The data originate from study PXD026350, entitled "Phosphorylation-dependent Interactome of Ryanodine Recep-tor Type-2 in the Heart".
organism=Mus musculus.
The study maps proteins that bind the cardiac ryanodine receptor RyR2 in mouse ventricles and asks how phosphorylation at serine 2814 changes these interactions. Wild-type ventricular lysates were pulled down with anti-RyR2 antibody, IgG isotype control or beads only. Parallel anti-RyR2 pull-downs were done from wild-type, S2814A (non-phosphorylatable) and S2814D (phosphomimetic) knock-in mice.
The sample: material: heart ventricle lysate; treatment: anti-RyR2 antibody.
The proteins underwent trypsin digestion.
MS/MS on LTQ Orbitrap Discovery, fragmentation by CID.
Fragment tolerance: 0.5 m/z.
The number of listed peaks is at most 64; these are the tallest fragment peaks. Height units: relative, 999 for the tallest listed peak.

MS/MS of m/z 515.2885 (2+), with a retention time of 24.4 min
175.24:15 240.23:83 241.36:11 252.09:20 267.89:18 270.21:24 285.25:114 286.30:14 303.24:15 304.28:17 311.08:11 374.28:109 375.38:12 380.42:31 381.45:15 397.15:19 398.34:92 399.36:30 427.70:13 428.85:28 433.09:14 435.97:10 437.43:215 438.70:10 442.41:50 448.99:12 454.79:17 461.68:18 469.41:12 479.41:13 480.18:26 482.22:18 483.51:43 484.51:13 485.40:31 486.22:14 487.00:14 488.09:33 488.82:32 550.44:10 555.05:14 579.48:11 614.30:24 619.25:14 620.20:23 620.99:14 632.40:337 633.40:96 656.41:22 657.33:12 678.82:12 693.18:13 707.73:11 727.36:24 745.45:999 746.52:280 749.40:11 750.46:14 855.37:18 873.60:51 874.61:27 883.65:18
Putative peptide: [+57.0215]-VKLEEAQR
How sure: strong, 85%
Alternative assignments: none
Modifications: carbamidomethylation on the N-terminus
Formula: C43H76N14O15
Precursor error: +1.0 ppm
Matched intensity: 75%
Bond coverage: 4 of 7
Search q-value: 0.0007
Protein match: Myosin-6 (Myh6, Q02566)
Protein positions: 1263-1270
Taxon: Mus musculus
Observed mass: 1028.562 Da
Fragment assignments:
175.24 15 unknown
240.23 83 unknown
241.36 11 unknown
252.09 20 unknown
267.89 18 unknown
270.21 24 unknown
285.25 114 b2
286.30 14 unknown
303.24 15 unknown
304.28 17 unknown
311.08 11 unknown
374.28 109 y3
375.38 12 y3 M+1
380.42 31 b3-H2O
381.45 15 unknown
397.15 19 unknown
398.34 92 b3
399.36 30 b3 M+1
427.70 13 unknown
428.85 28 unknown
433.09 14 unknown
435.97 10 unknown
437.43 215 y7^2
438.70 10 unknown
442.41 50 unknown
448.99 12 unknown
454.79 17 unknown
461.68 18 unknown
469.41 12 unknown
479.41 13 unknown
480.18 26 unknown
482.22 18 unknown
483.51 43 unknown
484.51 13 unknown
485.40 31 y4-H2O
486.22 14 y4-H2O M+1
487.00 14 unknown
488.09 33 unknown
488.82 32 unknown
550.44 10 unknown
555.05 14 unknown
579.48 11 unknown
614.30 24 y5-H2O
619.25 14 unknown
620.20 23 unknown
620.99 14 unknown
632.40 337 y5
633.40 96 y5 M+1
656.41 22 b5
657.33 12 b5 M+1
678.82 12 unknown
693.18 13 unknown
707.73 11 unknown
727.36 24 unknown
745.45 999 y6
746.52 280 y6 M+1
749.40 11 unknown
750.46 14 unknown
855.37 18 unknown
873.60 51 y7
874.61 27 y7 M+1
883.65 18 unknown